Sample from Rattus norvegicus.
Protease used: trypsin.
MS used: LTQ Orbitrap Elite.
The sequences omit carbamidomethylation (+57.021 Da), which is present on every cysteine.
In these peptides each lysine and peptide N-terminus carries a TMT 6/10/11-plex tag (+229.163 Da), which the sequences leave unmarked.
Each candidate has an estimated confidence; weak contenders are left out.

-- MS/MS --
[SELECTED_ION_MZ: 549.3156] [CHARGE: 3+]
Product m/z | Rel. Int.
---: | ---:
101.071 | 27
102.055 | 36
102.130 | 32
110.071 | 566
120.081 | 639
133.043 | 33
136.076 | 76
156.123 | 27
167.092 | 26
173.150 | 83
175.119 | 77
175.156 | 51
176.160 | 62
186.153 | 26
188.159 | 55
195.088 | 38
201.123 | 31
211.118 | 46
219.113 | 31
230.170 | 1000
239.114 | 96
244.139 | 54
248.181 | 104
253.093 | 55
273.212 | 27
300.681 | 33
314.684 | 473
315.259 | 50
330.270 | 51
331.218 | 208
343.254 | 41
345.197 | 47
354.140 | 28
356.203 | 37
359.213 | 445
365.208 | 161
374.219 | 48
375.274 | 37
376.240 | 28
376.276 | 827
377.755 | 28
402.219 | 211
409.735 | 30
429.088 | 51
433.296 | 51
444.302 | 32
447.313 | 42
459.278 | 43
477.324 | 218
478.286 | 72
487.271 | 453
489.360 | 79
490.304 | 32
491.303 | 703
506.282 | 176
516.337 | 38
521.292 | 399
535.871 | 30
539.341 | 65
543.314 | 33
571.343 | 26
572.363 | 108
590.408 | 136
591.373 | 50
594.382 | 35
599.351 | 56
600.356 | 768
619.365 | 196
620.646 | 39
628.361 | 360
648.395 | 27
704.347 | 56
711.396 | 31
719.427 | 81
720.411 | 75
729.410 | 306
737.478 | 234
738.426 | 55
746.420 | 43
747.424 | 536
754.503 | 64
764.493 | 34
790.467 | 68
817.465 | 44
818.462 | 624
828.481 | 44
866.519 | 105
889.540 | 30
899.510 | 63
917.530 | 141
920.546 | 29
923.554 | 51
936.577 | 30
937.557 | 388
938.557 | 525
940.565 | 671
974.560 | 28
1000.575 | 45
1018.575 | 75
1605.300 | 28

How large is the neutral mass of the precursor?
Result 1644.925 Da; calc: (m/z − 1.00728) × 3.

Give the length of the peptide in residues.
It has 10 residues.

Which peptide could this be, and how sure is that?
EQLFAVTHDK, 99%

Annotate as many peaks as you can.
- tag ion, 230.170
- y1, 376.276
- b3, 600.356
- y2, 491.303
- imm(F), 120.081
- b5, 818.462
- imm(H), 110.071
- b4, 747.424
- y3(2+), 314.684
- b2, 487.271
- b1, 359.213
- y3, 628.361
- y4, 729.410
- a1, 331.218
- y4(2+), 365.208
- b6, 917.530
- a3, 572.363
- internal-TH, 239.114
- a4, 719.427
- b7, 1018.575
- a5, 790.467
- y6, 899.510
- internal-HD, 253.093
- internal-TH-28, 211.118
- b7-18, 1000.575
- y5, 828.481
- a2, 459.278
- y4-18(2+), 356.203
- imm(E), 102.055
- prec-18(3+), 543.314
- internal-VT, 201.123
- internal-FA, 219.113
- y4-18, 711.396
- a6, 889.540
- internal-THD, 354.140
- imm(Q), 101.071

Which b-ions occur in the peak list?
b1, b2, b3, b4, b5, b6 and b7.

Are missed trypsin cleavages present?
None present.

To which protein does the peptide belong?
Presequence protease, mitochondrial (Pitrm1, A0A0G2K6D5), residues 989 to 998.

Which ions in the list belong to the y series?
y1, y2, y3, y4, y5 and y6.